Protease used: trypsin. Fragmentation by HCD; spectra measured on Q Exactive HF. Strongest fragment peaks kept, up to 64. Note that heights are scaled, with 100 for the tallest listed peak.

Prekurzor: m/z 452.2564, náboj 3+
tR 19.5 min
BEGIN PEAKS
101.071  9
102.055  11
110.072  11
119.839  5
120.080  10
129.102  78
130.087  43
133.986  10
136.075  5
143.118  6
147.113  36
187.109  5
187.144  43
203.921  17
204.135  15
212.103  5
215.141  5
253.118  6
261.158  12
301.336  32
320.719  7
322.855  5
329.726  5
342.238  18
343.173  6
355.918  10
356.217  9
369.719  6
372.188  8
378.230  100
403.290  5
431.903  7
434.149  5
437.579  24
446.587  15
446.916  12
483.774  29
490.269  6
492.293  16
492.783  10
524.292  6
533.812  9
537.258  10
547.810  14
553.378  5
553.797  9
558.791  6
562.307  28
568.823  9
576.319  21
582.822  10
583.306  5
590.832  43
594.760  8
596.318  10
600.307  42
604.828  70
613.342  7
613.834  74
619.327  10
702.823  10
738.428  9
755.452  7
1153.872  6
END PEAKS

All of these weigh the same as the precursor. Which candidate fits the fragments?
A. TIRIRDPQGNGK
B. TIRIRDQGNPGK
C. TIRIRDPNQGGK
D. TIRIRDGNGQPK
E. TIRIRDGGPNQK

TIRIRDPNQGGK, choice C.

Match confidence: 0.99
Annotated peaks: 378.230 b6++; 129.102 y1-H2O+; 604.828 b11++; 130.087 y1-NH3+; 187.144 a2+; 600.307 y6+; 147.113 y1+; 483.774 b8++; 562.307 y10-NH3++; 576.319 b10++; 446.587 precursor-NH3+++; 204.135 y2+; 547.810 b9++; 261.158 y3+; 596.318 b11-NH3++; 101.071 imm Q; 738.428 b6-NH3+; 372.188 y4-NH3+; 320.719 b5++; 755.452 b6+; 369.719 b6-NH3++; 187.109 y2-NH3+; 215.141 b2+; 212.103 int PN